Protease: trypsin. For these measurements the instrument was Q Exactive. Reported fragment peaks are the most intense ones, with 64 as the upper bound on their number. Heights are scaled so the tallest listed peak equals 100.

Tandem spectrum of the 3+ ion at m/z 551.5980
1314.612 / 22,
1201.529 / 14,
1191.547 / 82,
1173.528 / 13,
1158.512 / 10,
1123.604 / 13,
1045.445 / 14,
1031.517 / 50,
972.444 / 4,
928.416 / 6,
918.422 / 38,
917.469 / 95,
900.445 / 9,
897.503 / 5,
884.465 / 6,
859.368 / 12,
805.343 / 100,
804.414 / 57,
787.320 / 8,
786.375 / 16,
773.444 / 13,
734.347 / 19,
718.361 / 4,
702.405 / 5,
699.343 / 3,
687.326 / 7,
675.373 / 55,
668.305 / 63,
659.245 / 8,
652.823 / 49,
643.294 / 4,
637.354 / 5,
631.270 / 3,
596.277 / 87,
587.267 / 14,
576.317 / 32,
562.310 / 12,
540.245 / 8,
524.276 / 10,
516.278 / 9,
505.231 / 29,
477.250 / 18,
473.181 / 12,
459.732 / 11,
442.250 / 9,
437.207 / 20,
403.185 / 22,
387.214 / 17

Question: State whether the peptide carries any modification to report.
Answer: Reportable modification: yes; carbamidomethylation on C5.

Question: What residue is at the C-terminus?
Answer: The residue is lysine (K).

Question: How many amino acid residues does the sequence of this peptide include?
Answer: 14 residues.

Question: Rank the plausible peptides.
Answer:
- NAYIC[+57.0215]LIHYGDGEK 99%

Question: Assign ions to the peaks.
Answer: y7++ 403.185 | internal-HYGD 473.181 | y5 505.231 | y10-H2O++ 587.267 | y10++ 596.277 | y11++ 652.823 | y12++ 734.347 | y7 805.343 | y8 918.422 | y9 1031.517 | y10-H2O 1173.528 | y10 1191.547